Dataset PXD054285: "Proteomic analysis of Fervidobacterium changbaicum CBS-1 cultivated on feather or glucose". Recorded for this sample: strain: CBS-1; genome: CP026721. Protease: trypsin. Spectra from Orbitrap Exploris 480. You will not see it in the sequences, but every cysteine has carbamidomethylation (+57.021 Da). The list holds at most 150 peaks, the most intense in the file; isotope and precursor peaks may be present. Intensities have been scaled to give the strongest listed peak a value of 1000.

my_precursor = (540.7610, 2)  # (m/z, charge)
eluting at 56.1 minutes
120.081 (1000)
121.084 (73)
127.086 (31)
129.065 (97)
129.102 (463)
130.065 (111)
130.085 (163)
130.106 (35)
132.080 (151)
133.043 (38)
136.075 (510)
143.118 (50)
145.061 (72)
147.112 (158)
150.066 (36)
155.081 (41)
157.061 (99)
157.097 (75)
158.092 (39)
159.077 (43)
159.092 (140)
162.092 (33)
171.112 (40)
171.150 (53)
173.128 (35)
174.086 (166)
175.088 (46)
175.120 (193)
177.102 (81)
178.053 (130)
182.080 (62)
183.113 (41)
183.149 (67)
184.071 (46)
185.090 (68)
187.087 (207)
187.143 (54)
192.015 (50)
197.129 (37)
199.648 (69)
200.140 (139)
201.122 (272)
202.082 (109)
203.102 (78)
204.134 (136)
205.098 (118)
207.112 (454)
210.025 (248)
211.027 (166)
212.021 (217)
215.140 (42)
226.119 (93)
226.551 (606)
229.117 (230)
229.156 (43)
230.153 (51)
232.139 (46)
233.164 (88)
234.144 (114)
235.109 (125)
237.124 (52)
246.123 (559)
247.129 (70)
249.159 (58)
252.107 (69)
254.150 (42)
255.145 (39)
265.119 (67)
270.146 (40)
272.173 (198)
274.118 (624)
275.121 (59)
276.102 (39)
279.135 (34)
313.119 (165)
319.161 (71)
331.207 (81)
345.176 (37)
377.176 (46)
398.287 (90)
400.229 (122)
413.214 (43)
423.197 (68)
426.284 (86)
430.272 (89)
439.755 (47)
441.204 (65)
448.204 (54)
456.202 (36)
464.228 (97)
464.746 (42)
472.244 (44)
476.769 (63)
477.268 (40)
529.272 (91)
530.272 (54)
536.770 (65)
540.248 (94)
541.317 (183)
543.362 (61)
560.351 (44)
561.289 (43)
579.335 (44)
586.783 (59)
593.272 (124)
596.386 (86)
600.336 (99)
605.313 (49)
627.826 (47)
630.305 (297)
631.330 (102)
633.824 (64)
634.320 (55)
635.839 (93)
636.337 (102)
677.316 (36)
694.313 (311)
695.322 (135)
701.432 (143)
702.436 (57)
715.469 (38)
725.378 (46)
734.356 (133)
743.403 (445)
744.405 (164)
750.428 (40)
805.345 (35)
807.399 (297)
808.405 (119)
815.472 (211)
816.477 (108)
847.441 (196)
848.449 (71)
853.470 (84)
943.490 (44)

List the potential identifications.
SWLTEAAM[Oxidation]R
Confidence: 0.99

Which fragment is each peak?
175.120 y1 +R, 464.228 y4 +AAM[Oxidation], 593.272 y5 +E, 694.313 y6 +T, 807.399 y7 +L, 274.118 b2 +SW, 158.092 y1-NH3, 400.229 y4-CH4SO, 529.272 y5-CH4SO, 743.403 y7-CH4SO, 246.123 a2, 159.092 immonium W, 247.129 a2+i, 275.121 b2+i, 530.272 y5-CH4SO+i, 695.322 y6+i, 744.405 y7-CH4SO+i, 808.405 y7+i

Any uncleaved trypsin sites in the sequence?
There are none.